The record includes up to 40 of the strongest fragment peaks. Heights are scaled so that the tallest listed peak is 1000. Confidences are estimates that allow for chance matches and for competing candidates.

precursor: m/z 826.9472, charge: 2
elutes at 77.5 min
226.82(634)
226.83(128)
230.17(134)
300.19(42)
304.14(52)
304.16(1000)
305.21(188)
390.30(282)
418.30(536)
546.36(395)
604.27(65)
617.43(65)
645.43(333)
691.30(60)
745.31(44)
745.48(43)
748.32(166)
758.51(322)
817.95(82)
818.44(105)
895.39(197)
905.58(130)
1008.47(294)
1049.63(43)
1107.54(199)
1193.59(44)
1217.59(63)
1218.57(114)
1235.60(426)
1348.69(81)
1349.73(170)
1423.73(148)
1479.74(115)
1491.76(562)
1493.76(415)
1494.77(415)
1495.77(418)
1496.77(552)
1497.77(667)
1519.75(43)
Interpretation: [+304.2071]-IQVLFGSANDER
Estimated probability: 99%
PTMs: a TMTpro tag on the N-terminus; Precursor error: -3.4 ppm; From protein: Phosphoribosylaminoimidazole carboxylase catalytic subunit (purE, Q6MIY6); Observed mass: 1651.880 Da; Residues the ladder does not order: A8-D10, E11-R12
Peaks accounted for: y2 at 304.16, intact tag at 305.21, a1 at 390.30, b1 at 418.30, b2 at 546.36, y5 at 604.27, a3 at 617.43, b3 at 645.43, y6 at 691.30, y7 at 748.32, b4 at 758.51, precursor-18^2 at 817.95, precursor-17^2 at 818.44, y8 at 895.39, b5 at 905.58, y9 at 1008.47, b7 at 1049.63, y10 at 1107.54, y11-18 at 1217.59, y11-17 at 1218.57, y11 at 1235.60, b10 at 1349.73

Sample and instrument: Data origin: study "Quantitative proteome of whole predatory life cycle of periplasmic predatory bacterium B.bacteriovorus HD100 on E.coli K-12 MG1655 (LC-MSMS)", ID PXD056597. This one is from Bdellovibrio bacteriovorus HD100. Conditions of this sample: strain: HD100 and K-12 MG1655; material: cell pellet; genotype: wild type; medium: Ca/HEPES buffer. Digested with trypsin. Acquired on Orbitrap Fusion Lumos.